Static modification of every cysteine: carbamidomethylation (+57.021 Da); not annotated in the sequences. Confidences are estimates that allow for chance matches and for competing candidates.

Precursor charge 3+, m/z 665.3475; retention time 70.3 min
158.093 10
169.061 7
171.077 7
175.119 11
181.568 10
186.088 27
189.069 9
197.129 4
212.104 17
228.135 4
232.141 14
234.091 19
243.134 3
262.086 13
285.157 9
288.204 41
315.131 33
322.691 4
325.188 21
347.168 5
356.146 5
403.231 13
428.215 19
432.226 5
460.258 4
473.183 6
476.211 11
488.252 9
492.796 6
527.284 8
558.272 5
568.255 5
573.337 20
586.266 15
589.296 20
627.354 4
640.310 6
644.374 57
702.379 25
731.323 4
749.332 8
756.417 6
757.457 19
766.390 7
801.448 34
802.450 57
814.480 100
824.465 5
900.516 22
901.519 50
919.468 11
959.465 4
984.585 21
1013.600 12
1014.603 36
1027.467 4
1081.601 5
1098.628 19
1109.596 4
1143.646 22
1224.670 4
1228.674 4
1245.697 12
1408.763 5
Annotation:
175.119,y1
288.204,y2
403.231,y3
573.337,y4
644.374,y5
322.691,y5 2+
757.457,y6
814.480,y7
984.585,y8
492.796,y8 2+
1098.628,y9
1245.697,y10
1408.763,y11
262.086,b2
473.183,b4
586.266,b5
749.332,b6
158.093,y1-NH3
627.354,y5-NH3
1081.601,y9-NH3
1228.674,y10-NH3
568.255,b5-H2O
731.323,b6-H2O
234.091,a2
558.272,a5
212.104,int. PN
228.135,int. NL
285.157,int. NK(+42.01)
325.188,int. PNL
432.226,int. FNK(+42.01)
488.252,int. PNLY
Interpretation: CTPNLYFNK(+42.01)GLAK(+42.01)DIR 0.90
Elemental formula: C89H140N24O26S; Calculated mass: 1993.0091 Da; Mass error: +5.8 ppm; Matched intensity: 50%; Backbone bonds with an ion: 13 of 15; Source protein: PMA1 stabilization in the Golgi protein 1 (PSG1, P36081); Neutral mass: 1993.021 Da; Residues the ladder does not order: C1-T2, P3-N4

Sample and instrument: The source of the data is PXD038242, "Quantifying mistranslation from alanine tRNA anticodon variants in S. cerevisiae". The biological material was derived from Saccharomyces cerevisiae. Conditions of this sample: material: cells; medium: medium lacking leucine and uracil. For digestion, trypsin was used. Acquisition: HCD on Orbitrap Eclipse.